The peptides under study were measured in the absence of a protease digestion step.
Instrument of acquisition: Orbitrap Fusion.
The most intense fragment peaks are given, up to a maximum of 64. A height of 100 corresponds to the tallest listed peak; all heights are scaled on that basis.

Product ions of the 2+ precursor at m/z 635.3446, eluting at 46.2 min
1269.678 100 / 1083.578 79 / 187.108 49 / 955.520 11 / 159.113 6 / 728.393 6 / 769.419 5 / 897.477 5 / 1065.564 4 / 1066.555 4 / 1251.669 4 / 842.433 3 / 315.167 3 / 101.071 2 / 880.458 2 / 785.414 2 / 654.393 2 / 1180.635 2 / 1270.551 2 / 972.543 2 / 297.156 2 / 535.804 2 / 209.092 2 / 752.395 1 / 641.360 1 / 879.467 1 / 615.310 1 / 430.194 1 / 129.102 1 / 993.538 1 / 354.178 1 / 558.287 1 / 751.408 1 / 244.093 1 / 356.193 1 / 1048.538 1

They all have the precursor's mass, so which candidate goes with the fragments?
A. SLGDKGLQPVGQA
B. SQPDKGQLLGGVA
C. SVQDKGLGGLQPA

(C)

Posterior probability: 0.99
Fragment assignments: 1269.68 precursor | 1083.58 b11 | 187.11 b2 | 955.52 b10 | 159.11 a2 | 728.39 b7 | 1065.56 b11-H2O | 1066.56 b11-NH3 | 842.43 b9 | 315.17 b3 | 101.07 Q immonium | 785.41 b8 | 1180.64 b12 | 297.16 b3-H2O | 615.31 b6 | 430.19 b4 | 558.29 b5 | 244.09 int QD | 356.19 int GGLQ